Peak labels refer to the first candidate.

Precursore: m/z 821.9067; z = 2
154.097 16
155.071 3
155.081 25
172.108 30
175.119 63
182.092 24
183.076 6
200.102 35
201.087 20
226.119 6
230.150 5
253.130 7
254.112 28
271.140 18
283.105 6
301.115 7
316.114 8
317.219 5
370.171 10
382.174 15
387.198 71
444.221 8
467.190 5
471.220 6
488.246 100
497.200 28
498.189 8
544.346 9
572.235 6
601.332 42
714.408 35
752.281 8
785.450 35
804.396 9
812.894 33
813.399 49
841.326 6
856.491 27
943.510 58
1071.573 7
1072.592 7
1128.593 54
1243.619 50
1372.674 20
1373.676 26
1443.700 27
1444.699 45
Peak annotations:
ion	m/z
y4	488.246
y3	387.198
y1	175.119
y9	943.510
y11	1128.593
y12	1243.619
precursor-NH3++	813.399
y14 isotope	1444.699
y5	601.332
b2	200.102
y6	714.408
y7	785.450
precursor-H2O++	812.894
a2	172.108
b3-NH3	254.112
b5-H2O	497.200
y8	856.491
y14	1443.700
y13 isotope	1373.676
b2-H2O	182.092
int(AE)	201.087
y13	1372.674
b3	271.140
b4-H2O	382.174
y3-NH3	370.171
int(AED)	316.114
b5-NH3	498.189
int(DGQ)	301.115
b3-H2O	253.130
y10	1071.573
b9-NH3	841.326
b6	572.235
y4-NH3	471.220
b2-NH3	183.076
First choice: QAAEDGQSAALITPDR
Confidence: 99%
Modifications: none | Theoretical neutral mass: 1641.7958 Da | Precursor error: +1.8 ppm | Matched intensity: 90% | Bond coverage: 13 of 15 | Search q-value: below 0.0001 | Protein: PD-(D/E)XK endonuclease-like domain-containing protein (SPO3872, Q5LLQ0) | Organism: Ruegeria pomeroyi

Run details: Species in the dataset: Alteromonas macleodii and Ruegeria pomeroyi DSS-3. Experimental condition: strain: DSS-3; material: cells; medium: acetate. Enzymatic digestion was performed using trypsin. Analysis was carried out on Orbitrap Fusion.